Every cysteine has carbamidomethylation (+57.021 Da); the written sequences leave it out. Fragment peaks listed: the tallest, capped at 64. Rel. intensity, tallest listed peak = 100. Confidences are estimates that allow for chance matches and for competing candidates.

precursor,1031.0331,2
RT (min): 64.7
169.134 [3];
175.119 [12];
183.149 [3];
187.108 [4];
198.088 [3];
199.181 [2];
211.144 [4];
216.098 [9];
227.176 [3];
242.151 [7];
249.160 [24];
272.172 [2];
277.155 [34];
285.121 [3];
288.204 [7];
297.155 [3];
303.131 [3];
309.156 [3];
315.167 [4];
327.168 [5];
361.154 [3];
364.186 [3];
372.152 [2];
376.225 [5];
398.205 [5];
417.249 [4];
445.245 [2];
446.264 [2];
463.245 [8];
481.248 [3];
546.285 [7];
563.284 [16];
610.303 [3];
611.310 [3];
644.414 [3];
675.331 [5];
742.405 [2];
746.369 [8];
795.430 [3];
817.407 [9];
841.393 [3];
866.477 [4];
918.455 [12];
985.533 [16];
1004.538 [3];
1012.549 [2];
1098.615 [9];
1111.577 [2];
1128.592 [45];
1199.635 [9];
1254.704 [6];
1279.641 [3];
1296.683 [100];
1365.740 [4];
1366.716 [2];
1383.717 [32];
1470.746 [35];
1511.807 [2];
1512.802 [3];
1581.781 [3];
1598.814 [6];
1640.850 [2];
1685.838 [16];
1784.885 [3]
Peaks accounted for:
175.119,y1 +R
288.204,y2 +L
417.249,y3 +E
546.285,y4 +E
675.331,y5 +E
746.369,y6 +A
817.407,y7 +A
918.455,y8 +T
1128.592,y10 +PL
1199.635,y11 +A
1296.683,y12 +P
1383.717,y13 +S
1470.746,y14 +S
1598.814,y15 +Q
1685.838,y16 +S
277.155,b2 +YL
376.225,b3 +V
1581.781,y15-NH3
445.245,b4-H2O
249.160,a2
183.149,int. PL-CO
187.108,int. VS
198.088,int. SQ-H2O
211.144,int. PL
216.098,int. SQ
285.121,int. SQS-H2O
297.155,int. VSQ-H2O
303.131,int. SQS
315.167,int. VSQ
Candidate: YLVSQSSPAPLTAAEEELR
Reliability: firm, 99%
Mods: none | Formula: C90H145N23O32 | Precursor mass error: +4.4 ppm | Explained intensity: 74% | Protein: Twinfilin-1 (TWF1, A0A6J2D7D3) | Location: 137-155 | Organism: Zalophus californianus | Residues the ladder does not order: Y1-L2, P10-L11

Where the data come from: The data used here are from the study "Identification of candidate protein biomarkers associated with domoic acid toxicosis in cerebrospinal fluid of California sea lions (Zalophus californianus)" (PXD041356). Sample source (organism): Zalophus californianus. Sample conditions: material: cerebrospinal fluid; setting: stranded animals in rehabilitation, collected post-mortem. Digestion protease: trypsin. Instrument = Orbitrap Fusion Lumos.